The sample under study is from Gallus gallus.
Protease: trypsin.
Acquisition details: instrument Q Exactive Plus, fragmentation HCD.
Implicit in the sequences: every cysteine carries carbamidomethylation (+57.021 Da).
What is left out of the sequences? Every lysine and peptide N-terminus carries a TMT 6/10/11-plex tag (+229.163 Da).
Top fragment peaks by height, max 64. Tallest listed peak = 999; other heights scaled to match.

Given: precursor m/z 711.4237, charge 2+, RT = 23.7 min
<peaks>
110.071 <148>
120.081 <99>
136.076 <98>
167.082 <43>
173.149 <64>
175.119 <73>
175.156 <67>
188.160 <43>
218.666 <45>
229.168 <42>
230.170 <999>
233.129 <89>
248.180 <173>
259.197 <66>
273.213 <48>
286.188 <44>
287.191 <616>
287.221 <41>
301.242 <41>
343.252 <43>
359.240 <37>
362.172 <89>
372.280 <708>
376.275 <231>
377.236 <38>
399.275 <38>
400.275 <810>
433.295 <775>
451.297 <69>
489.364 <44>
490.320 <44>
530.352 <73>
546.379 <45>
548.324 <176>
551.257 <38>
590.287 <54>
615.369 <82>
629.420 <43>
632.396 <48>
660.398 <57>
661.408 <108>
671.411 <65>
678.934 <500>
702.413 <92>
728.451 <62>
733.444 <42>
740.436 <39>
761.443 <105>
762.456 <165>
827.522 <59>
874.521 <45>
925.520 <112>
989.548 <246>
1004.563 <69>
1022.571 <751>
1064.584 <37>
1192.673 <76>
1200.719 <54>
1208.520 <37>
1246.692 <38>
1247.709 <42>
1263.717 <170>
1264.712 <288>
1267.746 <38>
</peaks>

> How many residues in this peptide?
9 residues long.

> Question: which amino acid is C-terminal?
K (lysine).

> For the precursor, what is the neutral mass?
M = (m/z − 1.00728) × 2 = 1420.833 Da.

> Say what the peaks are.
y1: 376.275
y2: 433.295
y3: 548.324
y4: 661.408
y5: 762.456
y6: 925.520
y7: 1022.571
b1: 287.191
b2: 400.275
b4: 660.398
b5: 761.443
b6: 874.521
b7: 989.548
y7-H2O: 1004.563
a1: 259.197
a2: 372.280
a4: 632.396
a5: 733.444
p-H2O(2+): 702.413
internal PYT: 362.172
immonium Y: 136.076
intact tag: 230.170

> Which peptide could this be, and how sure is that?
{"GIPYTIN[Deamidated]GK": "99%"}